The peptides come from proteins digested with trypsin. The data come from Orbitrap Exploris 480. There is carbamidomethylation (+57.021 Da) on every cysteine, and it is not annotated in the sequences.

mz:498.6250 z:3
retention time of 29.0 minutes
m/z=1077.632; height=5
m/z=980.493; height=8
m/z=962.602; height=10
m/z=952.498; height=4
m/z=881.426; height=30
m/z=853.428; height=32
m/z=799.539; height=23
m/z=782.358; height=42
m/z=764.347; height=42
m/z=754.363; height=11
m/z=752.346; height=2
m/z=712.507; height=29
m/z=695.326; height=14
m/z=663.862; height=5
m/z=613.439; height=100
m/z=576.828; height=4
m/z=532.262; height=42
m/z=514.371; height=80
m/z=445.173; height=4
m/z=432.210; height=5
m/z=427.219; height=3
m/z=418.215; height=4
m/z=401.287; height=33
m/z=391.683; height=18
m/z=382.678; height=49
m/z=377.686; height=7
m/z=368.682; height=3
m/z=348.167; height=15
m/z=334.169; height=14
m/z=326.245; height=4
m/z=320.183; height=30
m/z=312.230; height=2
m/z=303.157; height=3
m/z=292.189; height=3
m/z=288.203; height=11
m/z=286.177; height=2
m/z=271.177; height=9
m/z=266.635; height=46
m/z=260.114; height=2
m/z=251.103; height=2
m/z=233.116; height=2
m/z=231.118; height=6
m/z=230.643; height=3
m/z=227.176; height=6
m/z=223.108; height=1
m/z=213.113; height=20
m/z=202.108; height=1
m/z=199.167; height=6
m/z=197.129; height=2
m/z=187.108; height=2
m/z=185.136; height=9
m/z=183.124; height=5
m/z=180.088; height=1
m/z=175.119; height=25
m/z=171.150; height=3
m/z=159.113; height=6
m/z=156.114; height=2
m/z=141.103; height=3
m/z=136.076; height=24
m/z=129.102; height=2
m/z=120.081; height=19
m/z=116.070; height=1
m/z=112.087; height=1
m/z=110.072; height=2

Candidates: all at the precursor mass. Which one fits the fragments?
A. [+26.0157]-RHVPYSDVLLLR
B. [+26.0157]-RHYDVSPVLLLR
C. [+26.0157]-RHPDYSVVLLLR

C, [+26.0157]-RHPDYSVVLLLR.

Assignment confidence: fairly confident
Fragment matches:
  110.072 imm(H)
  112.087 imm(R-NH3)
  136.076 imm(Y)
  159.113 int. SV-CO
  175.119 y1
  183.124 b1
  187.108 int. SV
  223.108 int. YS-CO
  227.176 int. LL
  251.103 int. YS
  266.635 b4^2+
  271.177 y2-NH3
  286.177 int. SVV
  288.203 y2
  292.189 a2
  303.157 b2-NH3
  312.230 int. VVL
  320.183 b2
  326.245 int. VLL
  348.167 b5^2+
  382.678 b6-H2O^2+
  391.683 b6^2+
  401.287 y3
  432.210 b7-H2O^2+
  514.371 y4
  532.262 b4
  613.439 y5
  695.326 b5
  712.507 y6
  754.363 a6
  764.347 b6-H2O
  782.358 b6
  799.539 y7
  853.428 a7
  881.426 b7
  952.498 a8
  962.602 y8
  980.493 b8
  1077.632 y9